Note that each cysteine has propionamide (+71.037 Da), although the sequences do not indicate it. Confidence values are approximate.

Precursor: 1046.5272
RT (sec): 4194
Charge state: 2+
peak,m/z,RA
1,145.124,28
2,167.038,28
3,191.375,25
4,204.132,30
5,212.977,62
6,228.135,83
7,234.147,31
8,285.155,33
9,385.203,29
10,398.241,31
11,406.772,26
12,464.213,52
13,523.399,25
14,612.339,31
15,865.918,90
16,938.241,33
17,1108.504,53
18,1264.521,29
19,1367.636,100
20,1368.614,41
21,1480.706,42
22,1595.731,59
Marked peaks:
204.132 y2+ +GK
464.213 y4+ +ME
1108.504 y10+
1367.636 y13+ +GTT
1480.706 y14+ +L
1595.731 y15+ +D
228.135 b3+ +GAV
612.339 b7+
385.203 VGID internal
Suggested sequence: GAVVGIDLGTTNSCVAVMEGK
Certainty: 90%
Precursor mass error: +2.8 ppm
Bonds covered: 7 of 20
Organism: Bos taurus
Order not shown by the fragments: G1-V3, V4-I6, G9-T11, N12-V17, M18-E19, G20-K21

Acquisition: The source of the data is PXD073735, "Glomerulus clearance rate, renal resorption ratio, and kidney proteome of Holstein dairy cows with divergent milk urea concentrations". Biological source: Bos taurus. Conditions of this sample: strain: German Holstein; material: kidney cortex and medulla; medium: total mixed ration, 15% crude protein. The protease used was trypsin. Data were collected on Q Exactive HF.